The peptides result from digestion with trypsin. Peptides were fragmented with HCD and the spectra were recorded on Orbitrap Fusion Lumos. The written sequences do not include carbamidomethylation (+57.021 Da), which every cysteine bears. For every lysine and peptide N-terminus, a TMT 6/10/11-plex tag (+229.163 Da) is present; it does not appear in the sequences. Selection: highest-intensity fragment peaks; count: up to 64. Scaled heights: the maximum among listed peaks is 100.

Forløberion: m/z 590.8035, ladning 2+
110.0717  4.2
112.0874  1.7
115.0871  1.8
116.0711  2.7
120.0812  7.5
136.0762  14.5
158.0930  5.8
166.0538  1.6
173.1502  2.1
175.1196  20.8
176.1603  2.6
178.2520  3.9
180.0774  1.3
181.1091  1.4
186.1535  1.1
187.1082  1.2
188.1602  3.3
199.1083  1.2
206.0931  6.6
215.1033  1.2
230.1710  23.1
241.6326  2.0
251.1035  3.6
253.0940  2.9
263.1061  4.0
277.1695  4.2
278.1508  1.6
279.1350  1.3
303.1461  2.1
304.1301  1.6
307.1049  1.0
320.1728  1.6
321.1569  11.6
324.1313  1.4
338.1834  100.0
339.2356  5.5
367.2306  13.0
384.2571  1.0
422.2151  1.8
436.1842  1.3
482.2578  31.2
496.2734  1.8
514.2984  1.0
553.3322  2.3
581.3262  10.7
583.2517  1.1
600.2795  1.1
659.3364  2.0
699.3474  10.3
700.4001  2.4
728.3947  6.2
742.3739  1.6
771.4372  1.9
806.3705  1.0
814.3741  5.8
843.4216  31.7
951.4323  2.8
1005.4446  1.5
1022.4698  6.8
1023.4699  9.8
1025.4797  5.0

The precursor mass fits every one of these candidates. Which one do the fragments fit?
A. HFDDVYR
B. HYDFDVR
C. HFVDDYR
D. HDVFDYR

HDVFDYR, labeled D.

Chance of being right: 0.99
Peak labels: 175.1196 is y1, 338.1834 is y2, 600.2795 is y4, 699.3474 is y5, 814.3741 is y6, 367.2306 is b1, 482.2578 is b2, 581.3262 is b3, 728.3947 is b4, 843.4216 is b5, 422.2151 is b5²⁺, 158.0930 is y1-NH3, 320.1728 is y2-H2O, 321.1569 is y2-NH3, 436.1842 is y3-NH3, 583.2517 is y4-NH3, 339.2356 is a1, 553.3322 is a3, 700.4001 is a4, 187.1082 is internal DV-CO, 215.1033 is internal DV, 110.0717 is H immonium, 112.0874 is R-NH3 immonium, 120.0812 is F immonium, 136.0762 is Y immonium, 230.1710 is tag ion